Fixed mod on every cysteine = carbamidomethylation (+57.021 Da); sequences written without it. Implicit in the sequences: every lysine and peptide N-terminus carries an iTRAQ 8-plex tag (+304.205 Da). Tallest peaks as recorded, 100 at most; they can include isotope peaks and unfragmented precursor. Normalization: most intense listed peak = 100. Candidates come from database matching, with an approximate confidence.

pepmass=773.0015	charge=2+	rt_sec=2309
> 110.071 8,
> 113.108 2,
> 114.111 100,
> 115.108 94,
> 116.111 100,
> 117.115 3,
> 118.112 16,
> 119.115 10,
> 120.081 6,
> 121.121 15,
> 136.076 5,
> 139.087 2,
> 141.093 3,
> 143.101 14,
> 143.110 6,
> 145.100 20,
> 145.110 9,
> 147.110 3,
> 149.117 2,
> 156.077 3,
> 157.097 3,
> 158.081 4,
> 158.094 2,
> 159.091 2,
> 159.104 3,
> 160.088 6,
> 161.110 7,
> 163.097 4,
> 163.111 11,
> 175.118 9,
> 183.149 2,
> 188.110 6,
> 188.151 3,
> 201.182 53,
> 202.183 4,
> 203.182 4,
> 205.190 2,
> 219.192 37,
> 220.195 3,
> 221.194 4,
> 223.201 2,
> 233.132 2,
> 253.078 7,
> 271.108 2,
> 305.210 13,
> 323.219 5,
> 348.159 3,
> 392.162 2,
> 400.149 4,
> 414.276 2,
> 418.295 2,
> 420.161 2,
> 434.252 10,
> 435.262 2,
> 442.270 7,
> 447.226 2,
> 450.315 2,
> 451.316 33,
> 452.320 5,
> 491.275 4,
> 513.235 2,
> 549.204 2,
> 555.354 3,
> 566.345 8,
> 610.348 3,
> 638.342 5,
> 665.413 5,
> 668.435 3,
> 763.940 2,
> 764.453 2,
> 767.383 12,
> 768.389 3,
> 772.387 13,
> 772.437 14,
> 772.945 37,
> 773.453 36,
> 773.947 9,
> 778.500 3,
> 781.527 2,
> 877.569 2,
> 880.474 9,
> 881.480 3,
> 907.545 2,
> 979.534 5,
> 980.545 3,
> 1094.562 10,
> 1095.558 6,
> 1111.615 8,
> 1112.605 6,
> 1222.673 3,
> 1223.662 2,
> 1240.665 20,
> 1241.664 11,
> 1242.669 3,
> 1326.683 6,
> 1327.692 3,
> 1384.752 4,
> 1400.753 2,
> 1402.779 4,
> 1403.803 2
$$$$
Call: HIILAEIK, fairly high
Elemental formula: C58[13C]14H125N17[15N]2O17 | Theoretical neutral mass: 1543.9911 Da | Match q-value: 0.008 | Protein's organism: Penaeus vannamei | Residues whose order the peaks leave open: A5-I7
Labelled peaks: imm(H) 110.071, tag reporter 113.108, tag reporter 114.111, tag reporter 115.108, tag reporter 116.111, tag reporter 117.115, tag reporter 118.112, tag reporter 119.115, tag reporter 121.121, a1 414.276, b1 442.270, y1 451.316, y1 13C 452.320, b2 555.354, b3 668.435, b4 781.527, y5 877.569

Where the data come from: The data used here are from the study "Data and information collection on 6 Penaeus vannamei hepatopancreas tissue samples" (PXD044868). The sample was taken from Penaeus vannamei. Protein digestion was performed with trypsin. The instrument used was Q Exactive HF.